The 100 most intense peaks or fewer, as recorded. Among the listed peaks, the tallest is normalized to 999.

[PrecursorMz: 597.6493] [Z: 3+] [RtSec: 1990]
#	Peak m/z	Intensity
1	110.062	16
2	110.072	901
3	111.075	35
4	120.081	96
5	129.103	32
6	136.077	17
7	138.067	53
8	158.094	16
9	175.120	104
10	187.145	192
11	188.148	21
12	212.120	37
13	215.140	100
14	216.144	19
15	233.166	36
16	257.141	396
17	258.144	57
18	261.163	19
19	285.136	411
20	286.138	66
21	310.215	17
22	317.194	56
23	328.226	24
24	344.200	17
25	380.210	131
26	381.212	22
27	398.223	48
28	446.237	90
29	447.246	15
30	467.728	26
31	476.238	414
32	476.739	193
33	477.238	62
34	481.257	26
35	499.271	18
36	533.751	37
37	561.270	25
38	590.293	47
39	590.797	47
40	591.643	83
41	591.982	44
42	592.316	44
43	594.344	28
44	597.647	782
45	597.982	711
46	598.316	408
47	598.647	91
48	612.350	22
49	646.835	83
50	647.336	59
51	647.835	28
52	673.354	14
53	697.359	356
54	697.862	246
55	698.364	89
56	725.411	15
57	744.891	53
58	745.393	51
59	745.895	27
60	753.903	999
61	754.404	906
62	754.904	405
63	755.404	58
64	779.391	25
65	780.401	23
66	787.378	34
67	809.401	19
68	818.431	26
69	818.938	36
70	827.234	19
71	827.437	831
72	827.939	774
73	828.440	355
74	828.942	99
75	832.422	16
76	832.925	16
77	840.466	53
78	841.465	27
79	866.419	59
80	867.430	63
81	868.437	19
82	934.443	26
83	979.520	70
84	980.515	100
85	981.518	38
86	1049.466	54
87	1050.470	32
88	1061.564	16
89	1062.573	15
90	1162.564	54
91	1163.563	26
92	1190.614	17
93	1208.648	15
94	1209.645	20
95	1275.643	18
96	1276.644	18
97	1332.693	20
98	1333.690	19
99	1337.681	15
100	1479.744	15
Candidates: {"HFLTILDFSRDEAAR": "very high, 99%"}
Modifications: none
Chemical formula: C80H123N23O24
Theoretical neutral mass: 1789.9111 Da
Backbone bonds with an ion: 11 of 14
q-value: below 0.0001
Protein match: Ornithine carbamoyltransferase (argF, A0A4P6HMU3)
Residues: 4-18
Order taken from the database: F8-R10
Annotated peaks:
110.072	Imm-H
111.075	Imm-H M+1
120.081	Imm-F
158.094	y1-NH3
175.120	y1
187.145	int(LT-CO)
188.148	int(LT-CO) M+1
215.140	int(LT)
216.144	int(LT) M+1
233.166	int(FL-CO)
257.141	a2
258.144	a2 M+1
261.163	int(FL)
285.136	b2
286.138	b2 M+1
310.215	int(LTI-H2O)
317.194	y3
328.226	int(LTI)
380.210	b3-H2O
381.212	b3-H2O M+1
398.223	b3
446.237	y4
467.728	y8-NH3^2
476.238	y8^2
476.739	y8^2 M+1
477.238	y8^2 M+2
481.257	b4-H2O
499.271	b4
533.751	y9^2
561.270	y5
590.293	y10^2
590.797	y10^2 M+1
591.643	precursor-H2O^3
591.982	precursor-H2O^3 M+1
592.316	precursor-H2O^3 M+2
594.344	b5-H2O
597.647	precursor^3
597.982	precursor^3 M+1
598.316	precursor^3 M+2
598.647	precursor^3 M+3
612.350	b5
646.835	y11^2
647.336	y11^2 M+1
647.835	y11^2 M+2
673.354	b11^2
697.359	y12^2
697.862	y12^2 M+1
698.364	y12^2 M+2
744.891	y13-H2O^2
745.393	y13-H2O^2 M+1
745.895	y13-H2O^2 M+2
753.903	y13^2
754.404	y13^2 M+1
754.904	y13^2 M+2
755.404	y13^2 M+3
787.378	y7-NH3
818.431	y14-H2O^2
818.938	y14-H2O^2 M+1
827.437	y14^2
827.939	y14^2 M+1
828.440	y14^2 M+2
828.942	y14^2 M+3
840.466	b7
841.465	b7 M+1
934.443	y8-NH3
1049.466	y9-NH3
1050.470	y9-NH3 M+1
1162.564	y10-NH3
1163.563	y10-NH3 M+1
1275.643	y11-NH3
1276.644	y11-NH3 M+1

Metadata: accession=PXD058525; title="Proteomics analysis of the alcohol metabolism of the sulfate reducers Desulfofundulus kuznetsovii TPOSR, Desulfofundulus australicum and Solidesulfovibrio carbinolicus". Enzyme used for proteolysis: trypsin. The peptide ions were fragmented by HCD; the mass spectrometer was Orbitrap Exploris 480.